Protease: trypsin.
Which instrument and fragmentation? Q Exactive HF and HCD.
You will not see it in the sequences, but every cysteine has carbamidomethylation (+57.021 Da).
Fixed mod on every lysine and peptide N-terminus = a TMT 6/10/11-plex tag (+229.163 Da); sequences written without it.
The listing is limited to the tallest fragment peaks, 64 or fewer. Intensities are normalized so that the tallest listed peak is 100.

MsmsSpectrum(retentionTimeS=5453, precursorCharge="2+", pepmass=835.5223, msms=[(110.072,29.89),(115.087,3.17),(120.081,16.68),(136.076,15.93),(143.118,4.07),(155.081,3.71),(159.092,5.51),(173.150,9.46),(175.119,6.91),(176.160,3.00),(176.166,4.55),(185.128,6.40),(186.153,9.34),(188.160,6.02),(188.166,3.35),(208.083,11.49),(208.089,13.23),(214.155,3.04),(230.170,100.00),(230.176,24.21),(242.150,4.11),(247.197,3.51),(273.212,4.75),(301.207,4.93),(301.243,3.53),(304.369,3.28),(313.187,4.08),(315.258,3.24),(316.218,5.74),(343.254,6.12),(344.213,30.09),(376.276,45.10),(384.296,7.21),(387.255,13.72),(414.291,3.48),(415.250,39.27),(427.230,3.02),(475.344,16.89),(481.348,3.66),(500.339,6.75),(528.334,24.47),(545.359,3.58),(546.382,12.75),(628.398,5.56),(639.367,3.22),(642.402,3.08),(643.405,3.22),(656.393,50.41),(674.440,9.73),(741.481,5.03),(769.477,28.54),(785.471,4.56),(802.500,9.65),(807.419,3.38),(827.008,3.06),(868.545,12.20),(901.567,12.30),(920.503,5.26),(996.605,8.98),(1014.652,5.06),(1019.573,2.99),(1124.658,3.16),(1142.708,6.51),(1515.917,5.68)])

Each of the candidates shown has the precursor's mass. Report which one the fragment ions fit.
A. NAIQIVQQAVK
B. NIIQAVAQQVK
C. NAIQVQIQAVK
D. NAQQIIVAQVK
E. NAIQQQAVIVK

It is A, NAIQIVQQAVK. Matched b and y ions stand at 17 for A, 7 for B, 13 for C, 9 for D and 9 for E.

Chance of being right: 0.99
Annotation: 230.170 intact tag | 656.393 b(4) | 376.276 y(1) | 415.250 b(2) | 344.213 b(1) | 769.477 b(5) | 528.334 b(3) | 475.344 y(2) | 387.255 a(2) | 546.382 y(3) | 901.567 y(6) | 868.545 b(6) | 674.440 y(4) | 802.500 y(5) | 996.605 b(7) | 500.339 a(3) | 1142.708 y(8) | 185.128 internal AI | 316.218 a(1) | 628.398 y(9)^2 | 1014.652 y(7) | 741.481 a(5) | 785.471 y(5)-NH3 | 242.150 internal IQ | 313.187 internal AIQ | 639.367 b(4)-NH3 | 1124.658 b(8) | 827.008 precursor-NH3^2 | 214.155 internal IQ-CO | 427.230 internal VQQA